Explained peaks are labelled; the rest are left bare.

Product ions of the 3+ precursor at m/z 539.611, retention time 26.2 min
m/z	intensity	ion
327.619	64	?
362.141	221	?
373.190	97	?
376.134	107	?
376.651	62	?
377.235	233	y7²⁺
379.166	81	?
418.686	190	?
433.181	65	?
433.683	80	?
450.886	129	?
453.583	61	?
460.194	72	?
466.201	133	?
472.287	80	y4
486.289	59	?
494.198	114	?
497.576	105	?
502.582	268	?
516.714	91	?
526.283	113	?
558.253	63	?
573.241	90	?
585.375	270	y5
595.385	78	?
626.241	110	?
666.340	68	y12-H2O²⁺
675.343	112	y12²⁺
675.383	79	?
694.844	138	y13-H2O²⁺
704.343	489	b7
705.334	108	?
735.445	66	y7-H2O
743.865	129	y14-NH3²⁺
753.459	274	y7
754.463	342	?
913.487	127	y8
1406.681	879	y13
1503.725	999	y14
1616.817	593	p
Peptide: LPGPDSHC(+57.02)PALTPVR (prob. 0.99)
Monoisotopic mass: 1615.8141 Da; Share of listed intensity explained: 60%; Cleavages seen: 7 of 14; Source protein: Methylmalonyl-CoA mutase beta subunit (CCNA_02458, A0A0H3C946); Taxon: Caulobacter vibrioides; Order not shown by the fragments: P4-H7, P9-A10, T12-R15

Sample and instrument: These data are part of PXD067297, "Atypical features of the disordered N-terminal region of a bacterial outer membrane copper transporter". Source organism: Caulobacter vibrioides NA1000. Sample details: strain: NA1000; medium: PYE. The enzyme used for digestion was trypsin. The mass spectrometer used for acquisition was timsTOF Pro.